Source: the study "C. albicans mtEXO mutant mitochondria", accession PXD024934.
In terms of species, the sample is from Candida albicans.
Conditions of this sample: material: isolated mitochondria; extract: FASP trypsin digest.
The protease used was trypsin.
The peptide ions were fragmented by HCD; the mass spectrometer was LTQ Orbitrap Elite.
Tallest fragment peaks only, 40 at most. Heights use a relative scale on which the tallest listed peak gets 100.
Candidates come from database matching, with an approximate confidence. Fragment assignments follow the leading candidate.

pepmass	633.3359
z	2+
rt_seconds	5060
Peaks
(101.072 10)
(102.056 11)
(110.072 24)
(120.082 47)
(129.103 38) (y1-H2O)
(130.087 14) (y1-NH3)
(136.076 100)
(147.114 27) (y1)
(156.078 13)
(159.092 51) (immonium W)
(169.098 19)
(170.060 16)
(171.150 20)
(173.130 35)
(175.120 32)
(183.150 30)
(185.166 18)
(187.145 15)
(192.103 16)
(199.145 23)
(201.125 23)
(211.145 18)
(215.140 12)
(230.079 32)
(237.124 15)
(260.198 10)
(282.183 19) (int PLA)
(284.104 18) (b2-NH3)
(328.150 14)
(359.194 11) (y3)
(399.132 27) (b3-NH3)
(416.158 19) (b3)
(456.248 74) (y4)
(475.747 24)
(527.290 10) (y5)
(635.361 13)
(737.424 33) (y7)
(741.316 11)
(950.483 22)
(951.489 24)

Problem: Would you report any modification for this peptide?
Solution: Modifications to report: none.

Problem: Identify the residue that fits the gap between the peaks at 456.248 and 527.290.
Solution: That is a gap of 71.042, so it matches alanine (A) (residue mass 71.037).

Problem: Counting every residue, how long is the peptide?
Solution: A total of 11 residues.

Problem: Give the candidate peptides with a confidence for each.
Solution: WNDIPLAPPDK
Estimated confidence: very high

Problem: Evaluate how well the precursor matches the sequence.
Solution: Error +9.5 ppm vs. calculated m/z 633.3299.